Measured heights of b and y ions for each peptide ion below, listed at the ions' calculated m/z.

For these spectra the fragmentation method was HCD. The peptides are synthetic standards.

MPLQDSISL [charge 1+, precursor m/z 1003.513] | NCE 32
m=219.134 h=10 <y2>
m=229.101 h=29 <b2>
m=342.185 h=96 <b3>
m=470.243 h=71 <b4>
m=585.270 h=100 <b5>
m=662.336 h=11 <y6>
m=672.302 h=73 <b6>
m=785.386 h=34 <b7>

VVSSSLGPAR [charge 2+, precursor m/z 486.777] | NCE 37
m=175.119 h=14 <y1>
m=199.144 h=18 <b2>
m=286.176 h=2 <b3>
m=343.209 h=4 <y3>
m=400.230 h=20 <y4>
m=513.314 h=10 <y5>
m=600.346 h=22 <y6>
m=687.378 h=21 <y7>
m=774.410 h=100 <y8>
m=873.479 h=12 <y9>

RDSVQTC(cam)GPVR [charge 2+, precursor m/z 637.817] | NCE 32
m=175.119 h=100 <y1>
m=272.135 h=38 <b2>
m=359.167 h=4 <b3>
m=371.240 h=8 <y3>
m=428.262 h=12 <y4>
m=452.701 h=4 <b8^2+>
m=458.236 h=8 <b4>
m=501.227 h=4 <b9^2+>
m=586.294 h=25 <b5>
m=588.292 h=8 <y5>
m=687.342 h=17 <b6>
m=689.340 h=17 <y6>
m=817.398 h=17 <y7>
m=847.373 h=21 <b7>
m=904.394 h=50 <b8>
m=916.467 h=12 <y8>
m=1003.499 h=54 <y9>
m=1100.515 h=33 <b10>
m=1118.526 h=38 <y10>

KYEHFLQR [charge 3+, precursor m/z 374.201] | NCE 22
m=175.119 h=8 <y1>
m=208.634 h=2 <y3^2+>
m=279.637 h=11 <b4^2+>
m=282.169 h=19 <y4^2+>
m=303.178 h=25 <y2>
m=350.698 h=35 <y5^2+>
m=353.171 h=6 <b5^2+>
m=409.713 h=2 <b6^2+>
m=415.219 h=11 <y6^2+>
m=416.262 h=50 <y3>
m=421.208 h=2 <b3>
m=496.751 h=100 <y7^2+>
m=558.267 h=21 <b4>
m=563.330 h=39 <y4>
m=700.389 h=7 <y5>
m=829.432 h=1 <y6>

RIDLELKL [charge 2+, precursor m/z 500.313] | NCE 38
m=132.102 h=3 <y1>
m=260.197 h=17 <y2>
m=270.192 h=2 <b2>
m=373.281 h=2 <y3>
m=385.219 h=38 <b3>
m=498.303 h=22 <b4>
m=627.346 h=100 <b5>
m=740.430 h=19 <b6>
m=868.525 h=3 <b7>

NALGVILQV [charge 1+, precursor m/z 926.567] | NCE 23
m=246.145 h=11 <y2>
m=299.171 h=9 <b3>
m=356.193 h=16 <b4>
m=359.229 h=8 <y3>
m=455.261 h=81 <b5>
m=472.313 h=27 <y4>
m=568.345 h=100 <b6>
m=571.381 h=2 <y5>
m=628.403 h=10 <y6>
m=681.429 h=55 <b7>
m=741.487 h=17 <y7>
m=809.488 h=56 <b8>
m=812.524 h=2 <y8>

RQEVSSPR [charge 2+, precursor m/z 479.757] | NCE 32
m=175.119 h=54 <y1>
m=272.172 h=14 <y2>
m=414.210 h=18 <b3>
m=446.236 h=18 <y4>
m=545.304 h=14 <y5>
m=600.310 h=39 <b5>
m=674.347 h=21 <y6>
m=687.342 h=93 <b6>
m=802.405 h=100 <y7>

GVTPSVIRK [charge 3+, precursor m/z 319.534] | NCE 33
m=147.113 h=32 <y1>
m=157.097 h=28 <b2>
m=303.214 h=8 <y2>
m=350.229 h=21 <y6^2+>
m=416.298 h=22 <y3>
m=515.366 h=22 <y4>
m=602.398 h=100 <y5>
m=699.451 h=13 <y6>

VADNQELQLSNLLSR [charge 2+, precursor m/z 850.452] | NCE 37
m=171.113 h=23 <b2>
m=175.119 h=32 <y1>
m=262.151 h=34 <y2>
m=286.140 h=12 <b3>
m=375.235 h=24 <y3>
m=400.183 h=16 <b4>
m=488.319 h=17 <y4>
m=528.241 h=7 <b5>
m=602.362 h=24 <y5>
m=657.284 h=6 <b6>
m=689.394 h=75 <y6>
m=802.478 h=80 <y7>
m=930.537 h=97 <y8>
m=1043.621 h=100 <y9>
m=1172.663 h=69 <y10>
m=1300.722 h=19 <y11>
m=1414.765 h=8 <y12>
m=1529.792 h=7 <y13>

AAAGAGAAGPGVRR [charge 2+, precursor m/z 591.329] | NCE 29
m=143.081 h=43 <b2>
m=175.119 h=98 <y1>
m=271.140 h=62 <b4>
m=342.177 h=77 <b5>
m=399.199 h=60 <b6>
m=470.236 h=45 <b7>
m=484.773 h=72 <y11^2+>
m=520.291 h=100 <y12^2+>
m=641.384 h=38 <y6>
m=712.421 h=51 <y7>
m=840.480 h=34 <y9>
m=1007.538 h=94 <b13>

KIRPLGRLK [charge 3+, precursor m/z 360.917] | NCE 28
m=342.232 h=2 <y6^2+>
m=420.282 h=12 <y7^2+>
m=467.819 h=3 <b8^2+>
m=473.319 h=5 <y4>
m=476.824 h=100 <y8^2+>
m=586.404 h=1 <y5>
m=683.456 h=10 <y6>

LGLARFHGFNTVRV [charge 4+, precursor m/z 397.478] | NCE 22
m=171.113 h=2 <b2>
m=237.655 h=2 <y4^2+>
m=274.187 h=6 <y2>
m=284.197 h=1 <b3>
m=368.211 h=1 <y6^2+>
m=371.870 h=2 <b10^3+>
m=373.256 h=8 <y3>
m=398.235 h=4 <b7^2+>
m=426.746 h=7 <b8^2+>
m=435.239 h=2 <y11^3+>
m=472.933 h=8 <y12^3+>
m=474.303 h=7 <y4>
m=491.941 h=100 <y13^3+>
m=500.280 h=4 <b9^2+>
m=557.301 h=9 <b10^2+>
m=588.346 h=7 <y5>
m=607.825 h=2 <b11^2+>
m=652.355 h=4 <y11^2+>
m=792.436 h=2 <y7>

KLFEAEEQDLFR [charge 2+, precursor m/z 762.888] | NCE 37
m=175.119 h=47 <y1>
m=242.186 h=15 <b2>
m=322.187 h=13 <y2>
m=389.255 h=10 <b3>
m=435.271 h=75 <y3>
m=550.298 h=16 <y4>
m=678.357 h=24 <y5>
m=807.400 h=37 <y6>
m=847.420 h=1 <b7>
m=936.442 h=37 <y7>
m=1007.479 h=85 <y8>
m=1090.505 h=4 <b9>
m=1136.522 h=49 <y9>
m=1283.590 h=100 <y10>
m=1396.674 h=34 <y11>

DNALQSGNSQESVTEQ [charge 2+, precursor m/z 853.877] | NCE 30
m=147.076 h=100 <y1>
m=230.077 h=36 <b2>
m=276.119 h=15 <y2>
m=301.114 h=80 <b3>
m=377.167 h=35 <y3>
m=414.198 h=21 <b4>
m=476.235 h=2 <y4>
m=542.257 h=7 <b5>
m=563.267 h=4 <y5>
m=629.289 h=7 <b6>
m=692.310 h=2 <y6>
m=800.353 h=6 <b8>
m=887.385 h=4 <b9>
m=1144.487 h=4 <b11>